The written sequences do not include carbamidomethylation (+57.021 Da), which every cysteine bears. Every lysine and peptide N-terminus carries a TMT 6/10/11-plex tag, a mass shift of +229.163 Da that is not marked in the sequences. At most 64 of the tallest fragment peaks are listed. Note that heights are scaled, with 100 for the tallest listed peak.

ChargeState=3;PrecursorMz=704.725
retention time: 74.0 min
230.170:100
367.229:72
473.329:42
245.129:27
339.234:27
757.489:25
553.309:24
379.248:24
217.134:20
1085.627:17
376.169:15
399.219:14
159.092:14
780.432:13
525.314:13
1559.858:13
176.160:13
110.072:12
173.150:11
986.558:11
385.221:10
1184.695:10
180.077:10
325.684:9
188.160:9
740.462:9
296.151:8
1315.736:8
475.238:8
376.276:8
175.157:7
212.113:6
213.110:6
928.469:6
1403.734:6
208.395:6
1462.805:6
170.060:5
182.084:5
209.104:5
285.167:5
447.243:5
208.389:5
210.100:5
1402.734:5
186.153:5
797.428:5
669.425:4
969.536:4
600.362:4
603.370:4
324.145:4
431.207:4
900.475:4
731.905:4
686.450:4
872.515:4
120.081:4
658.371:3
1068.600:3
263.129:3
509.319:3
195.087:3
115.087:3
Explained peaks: 376.276 y1; 473.329 y2; 686.450 y4; 757.489 y5; 379.248 y5^2; 872.515 y6; 986.558 y7; 1085.627 y8; 1184.695 y9; 1315.736 y10; 658.371 y10^2; 1462.805 y11; 731.905 y11^2; 1559.858 y12; 780.432 y12^2; 367.229 b1; 553.309 b2; 325.684 b3^2; 797.428 b4; 399.219 b4^2; 928.469 b5; 669.425 y4-NH3; 740.462 y5-NH3; 969.536 y7-NH3; 1068.600 y8-NH3; 339.234 a1; 525.314 a2; 900.475 a5; 217.134 internal PF-CO; 245.129 internal PF; 285.167 internal AGR; 376.169 internal PFM; 431.207 internal WPF; 475.238 internal PFMV; 110.072 imm H; 120.081 imm F; 159.092 imm W; 230.170 intact tag
Candidates:
- HWPFMVVNDAGRPK - 99%
PTMs: only the fixed ones
Molecular formula: C92[13C]8H152N24[15N]2O22S
Matched intensity: 79%
Bond coverage: 12 of 13
From protein: Heat shock cognate 71 kDa protein (HSPA8, P11142)
Precursor neutral mass: 2111.153 Da
Residues whose order the peaks leave open: G11-R12

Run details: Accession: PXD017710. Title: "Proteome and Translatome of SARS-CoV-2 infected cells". Sample origin: Homo sapiens. Conditions of this sample: run type: fraction series; material: cells; fraction: 8. Digestion protease: trypsin. Fragmentation by HCD; spectra measured on Q Exactive HF.